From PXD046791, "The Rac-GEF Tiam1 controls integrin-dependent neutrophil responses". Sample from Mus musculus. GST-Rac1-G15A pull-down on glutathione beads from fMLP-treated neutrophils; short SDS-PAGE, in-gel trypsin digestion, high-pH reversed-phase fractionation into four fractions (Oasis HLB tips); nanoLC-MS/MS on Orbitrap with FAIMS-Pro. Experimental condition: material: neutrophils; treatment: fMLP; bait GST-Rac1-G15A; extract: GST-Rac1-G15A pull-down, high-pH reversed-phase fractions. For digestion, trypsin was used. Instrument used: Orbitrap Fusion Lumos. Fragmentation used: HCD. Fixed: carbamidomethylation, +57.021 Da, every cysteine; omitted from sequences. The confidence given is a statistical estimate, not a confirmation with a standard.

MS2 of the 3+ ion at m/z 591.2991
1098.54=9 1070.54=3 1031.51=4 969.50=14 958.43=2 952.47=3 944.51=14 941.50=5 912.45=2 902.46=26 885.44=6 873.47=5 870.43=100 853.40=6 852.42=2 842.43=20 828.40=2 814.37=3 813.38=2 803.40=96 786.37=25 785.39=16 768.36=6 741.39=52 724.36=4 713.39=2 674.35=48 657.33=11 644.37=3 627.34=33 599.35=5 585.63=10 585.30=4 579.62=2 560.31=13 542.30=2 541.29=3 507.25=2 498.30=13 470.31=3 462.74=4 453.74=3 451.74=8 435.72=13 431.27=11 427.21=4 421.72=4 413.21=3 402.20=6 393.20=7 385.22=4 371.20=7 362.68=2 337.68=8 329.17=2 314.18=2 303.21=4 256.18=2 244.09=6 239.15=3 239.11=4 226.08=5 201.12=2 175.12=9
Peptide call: VRELENEVENEQKR
Conf.: 99%
PTMs: none | Calculated monoisotopic mass: 1770.8860 Da | Precursor error: -6.0 ppm | Bonds covered: 12 of 13 | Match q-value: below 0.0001 | Taxon: Mus musculus | Precursor neutral mass: 1770.875 Da
Matched peaks:
175.12,y_1
303.21,y_2
431.27,y_3
560.31,y_4
674.35,y_5
337.68,y_5^2+
803.40,y_6
402.20,y_6^2+
902.46,y_7
451.74,y_7^2+
1031.51,y_8
256.18,b_2
385.22,b_3
498.30,b_4
627.34,b_5
314.18,b_5^2+
741.39,b_6
371.20,b_6^2+
870.43,b_7
435.72,b_7^2+
969.50,b_8
1098.54,b_9
542.30,y_4-H2O
657.33,y_5-NH3
329.17,y_5-NH3^2+
785.39,y_6-H2O
786.37,y_6-NH3
393.20,y_6-H2O^2+
885.44,y_7-NH3
507.25,y_8-H2O^2+
828.40,y_13-NH3^2+
239.15,b_2-NH3
724.36,b_6-NH3
362.68,b_6-NH3^2+
852.42,b_7-H2O
853.40,b_7-NH3
427.21,b_7-NH3^2+
952.47,b_8-NH3
470.31,a_4
599.35,a_5
713.39,a_6
842.43,a_7
941.50,a_8
1070.54,a_9
585.30,parent-H2O^3+
585.63,parent-NH3^3+
226.08,internal-EN-H2O
244.09,internal-EN